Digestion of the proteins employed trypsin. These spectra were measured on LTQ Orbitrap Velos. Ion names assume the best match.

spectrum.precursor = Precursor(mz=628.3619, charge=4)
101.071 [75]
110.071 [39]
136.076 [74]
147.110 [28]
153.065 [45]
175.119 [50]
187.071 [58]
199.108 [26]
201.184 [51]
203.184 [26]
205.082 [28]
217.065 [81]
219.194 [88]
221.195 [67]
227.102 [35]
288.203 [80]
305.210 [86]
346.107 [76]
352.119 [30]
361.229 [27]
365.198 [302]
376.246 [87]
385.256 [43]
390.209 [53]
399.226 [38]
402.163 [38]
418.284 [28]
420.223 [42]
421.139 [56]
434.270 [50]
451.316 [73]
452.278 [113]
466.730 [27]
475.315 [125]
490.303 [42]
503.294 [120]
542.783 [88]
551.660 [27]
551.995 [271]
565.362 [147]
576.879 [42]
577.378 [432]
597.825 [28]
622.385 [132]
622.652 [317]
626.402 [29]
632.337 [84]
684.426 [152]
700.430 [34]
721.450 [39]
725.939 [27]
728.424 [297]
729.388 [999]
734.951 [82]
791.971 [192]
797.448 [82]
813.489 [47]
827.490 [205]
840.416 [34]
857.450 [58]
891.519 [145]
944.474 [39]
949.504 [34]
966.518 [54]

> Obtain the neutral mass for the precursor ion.
Evaluating 4 × (m/z − 1.00728) gives 2509.418 Da.

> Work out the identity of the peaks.
m/z 101.07: immonium Q
m/z 175.12: y(1)
m/z 199.11: int. PE-CO
m/z 227.10: int. PE
m/z 305.21: tag ion
m/z 365.20: y(6)++
m/z 376.25: b(1)
m/z 390.21: y(3)
m/z 402.16: int. DTNA
m/z 420.22: y(7)-H2O++
m/z 475.32: b(2)
m/z 503.29: y(4)
m/z 577.38: b(5)++
m/z 622.39: b(3)
m/z 632.34: y(5)
m/z 684.43: b(7)++
m/z 721.45: b(4)
m/z 725.94: b(8)-H2O++
m/z 729.39: y(6)
m/z 734.95: b(8)++
m/z 791.97: b(9)++
m/z 827.49: b(10)++
m/z 840.42: y(7)-NH3
m/z 857.45: y(7)
m/z 891.52: b(11)++

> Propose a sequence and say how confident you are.
- (+304.21)-AVFVK(+304.21)VDTNAQPELSQR: confident, 99%